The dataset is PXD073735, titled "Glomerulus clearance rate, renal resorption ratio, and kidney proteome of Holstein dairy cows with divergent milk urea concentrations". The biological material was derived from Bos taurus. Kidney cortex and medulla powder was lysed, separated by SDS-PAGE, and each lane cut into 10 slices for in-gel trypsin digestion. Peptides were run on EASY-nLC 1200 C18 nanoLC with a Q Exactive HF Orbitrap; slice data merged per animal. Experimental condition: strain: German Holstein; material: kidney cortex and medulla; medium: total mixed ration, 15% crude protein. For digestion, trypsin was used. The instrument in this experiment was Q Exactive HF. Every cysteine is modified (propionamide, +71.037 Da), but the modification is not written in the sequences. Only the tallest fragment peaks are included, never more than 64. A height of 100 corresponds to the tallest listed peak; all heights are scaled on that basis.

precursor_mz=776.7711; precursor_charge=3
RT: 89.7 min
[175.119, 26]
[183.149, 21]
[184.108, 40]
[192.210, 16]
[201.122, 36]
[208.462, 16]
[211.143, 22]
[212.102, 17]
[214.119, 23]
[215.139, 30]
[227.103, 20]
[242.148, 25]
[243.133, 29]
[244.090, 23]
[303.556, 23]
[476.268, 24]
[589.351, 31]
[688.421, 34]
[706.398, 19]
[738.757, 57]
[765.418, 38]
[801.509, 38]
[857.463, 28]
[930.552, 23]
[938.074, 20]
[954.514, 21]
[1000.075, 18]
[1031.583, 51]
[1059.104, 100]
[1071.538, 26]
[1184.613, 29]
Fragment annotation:
y4: 476.268
y5 +I: 589.351
y6 +V: 688.421
y7 +L: 801.509
y8 +E: 930.552
y9 +T: 1031.583
y19^2: 1059.104
y20^3 +P: 738.757
b2 +NP: 212.102
b10: 1071.538
b11 +L: 1184.613
a2: 184.108
int. PI-CO: 183.149
int. LS: 201.122
int. PI: 211.143
int. LT: 215.139
int. EL: 243.133
Rank 1: NPPINALSLELLTELVISLEK plus a sodium ion in place of a proton (+21.982 Da), site not determined 40%